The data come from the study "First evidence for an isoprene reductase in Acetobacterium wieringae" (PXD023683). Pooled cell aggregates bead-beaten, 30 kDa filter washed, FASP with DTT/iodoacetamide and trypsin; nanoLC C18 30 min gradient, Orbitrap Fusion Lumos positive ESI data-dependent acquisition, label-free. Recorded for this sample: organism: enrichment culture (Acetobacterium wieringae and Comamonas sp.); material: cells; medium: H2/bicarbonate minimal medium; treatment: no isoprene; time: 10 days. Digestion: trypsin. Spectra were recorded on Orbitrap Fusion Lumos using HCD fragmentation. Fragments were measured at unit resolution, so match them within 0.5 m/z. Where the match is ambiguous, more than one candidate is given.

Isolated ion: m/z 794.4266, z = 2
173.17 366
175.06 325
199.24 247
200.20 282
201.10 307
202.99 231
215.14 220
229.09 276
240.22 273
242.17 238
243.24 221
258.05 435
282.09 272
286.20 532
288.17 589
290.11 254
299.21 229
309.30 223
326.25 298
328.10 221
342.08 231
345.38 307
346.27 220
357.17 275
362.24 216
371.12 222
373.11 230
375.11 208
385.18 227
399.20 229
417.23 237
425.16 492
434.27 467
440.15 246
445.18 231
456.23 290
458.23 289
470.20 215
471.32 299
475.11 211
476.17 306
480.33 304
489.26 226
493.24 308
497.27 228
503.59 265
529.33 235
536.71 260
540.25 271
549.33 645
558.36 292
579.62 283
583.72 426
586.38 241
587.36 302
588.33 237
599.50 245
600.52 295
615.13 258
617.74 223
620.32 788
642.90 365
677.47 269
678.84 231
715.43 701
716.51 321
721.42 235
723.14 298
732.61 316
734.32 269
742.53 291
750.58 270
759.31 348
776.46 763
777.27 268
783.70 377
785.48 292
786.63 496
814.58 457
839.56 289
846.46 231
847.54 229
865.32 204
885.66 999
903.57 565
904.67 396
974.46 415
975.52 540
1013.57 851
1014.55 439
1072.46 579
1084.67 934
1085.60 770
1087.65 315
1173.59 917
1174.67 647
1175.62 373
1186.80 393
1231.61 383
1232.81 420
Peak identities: 175.06 is y(1) +R, 288.17 is y(2) +L, 345.38 is y(3) +G, 458.23 is y(4) +I, 587.36 is y(5) +E, 715.43 is y(6) +Q, 814.58 is y(7) +V, 885.66 is y(8) +A, 1013.57 is y(9) +Q, 1084.67 is y(10) +A, 1231.61 is y(11) +F, 286.20 is b(3) +VGE, 357.17 is b(4) +A, 258.05 is a(3), 785.48 is parent-H2O++, 716.51 is y(6) iso1, 1014.55 is y(9) iso1, 1085.60 is y(10) iso1
Putative IDs: {"VGEAFAQAVQEIGLR": "confident"}
Mods: none
Elemental formula: C70H114N20O22
Calculated monoisotopic mass: 1586.8417 Da
Precursor mass error: -1.9 ppm
Backbone bonds with an ion: 12 of 14
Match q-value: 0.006
Observed mass: 1586.839 Da